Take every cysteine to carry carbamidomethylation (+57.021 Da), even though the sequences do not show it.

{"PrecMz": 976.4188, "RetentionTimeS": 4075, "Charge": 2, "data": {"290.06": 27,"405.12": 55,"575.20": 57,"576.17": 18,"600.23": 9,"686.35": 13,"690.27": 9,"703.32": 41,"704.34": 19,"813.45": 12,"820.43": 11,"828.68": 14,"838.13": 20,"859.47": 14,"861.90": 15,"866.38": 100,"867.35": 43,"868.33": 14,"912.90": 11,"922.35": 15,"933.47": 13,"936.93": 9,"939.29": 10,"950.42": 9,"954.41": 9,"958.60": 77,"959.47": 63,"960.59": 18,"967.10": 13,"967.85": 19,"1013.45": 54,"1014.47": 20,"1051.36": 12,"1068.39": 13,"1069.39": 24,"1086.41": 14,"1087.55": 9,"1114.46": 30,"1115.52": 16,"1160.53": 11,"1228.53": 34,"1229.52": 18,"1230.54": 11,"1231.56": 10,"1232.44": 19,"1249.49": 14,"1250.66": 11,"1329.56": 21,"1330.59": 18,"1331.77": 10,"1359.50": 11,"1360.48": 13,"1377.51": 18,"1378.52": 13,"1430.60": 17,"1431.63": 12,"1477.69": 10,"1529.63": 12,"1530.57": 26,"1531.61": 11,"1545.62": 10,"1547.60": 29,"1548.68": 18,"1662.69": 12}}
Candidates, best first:
- YDQDTTNTFYQGLN[+0.9840]DR (confidence 0.98)
PTMs: deamidation on N14; Theoretical neutral mass: 1950.8232 Da; Error: -0.1 ppm; Explained intensity: 68%; Protein match: Oligopeptidase F (HNR31_001708, A0A7V9Z6F6); Protein positions: 87-102; Species: Thermaerobacillus caldiproteolyticus
Marked peaks:
  290.06 y2
  405.12 y3
  575.20 y5
  576.17 y5 isotope
  686.35 y6-NH3
  703.32 y6
  704.34 y6 isotope
  866.38 y7
  867.35 y7 isotope
  922.35 b8-NH3
  939.29 b8
  1013.45 y8
  1014.47 y8 isotope
  1068.39 b9-H2O
  1069.39 b9-NH3
  1086.41 b9
  1087.55 b9 isotope
  1114.46 y9
  1115.52 y9 isotope
  1228.53 y10
  1229.52 y10 isotope
  1232.44 b10-NH3
  1249.49 b10
  1250.66 b10 isotope
  1329.56 y11
  1330.59 y11 isotope
  1359.50 b11-H2O
  1360.48 b11-NH3
  1377.51 b11
  1378.52 b11 isotope
  1430.60 y12
  1431.63 y12 isotope
  1529.63 b13-H2O
  1530.57 b13-NH3
  1531.61 b13-NH3 isotope
  1545.62 y13
  1547.60 b13
  1548.68 b13 isotope
  1662.69 b14

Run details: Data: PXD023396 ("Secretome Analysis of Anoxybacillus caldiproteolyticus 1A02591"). Taxon: Thermaerobacillus caldiproteolyticus. Peptides were generated by digestion with trypsin. Fragment spectra were generated by CID and measured on LTQ Orbitrap Elite. Fragment m/z values are accurate only to about 0.5.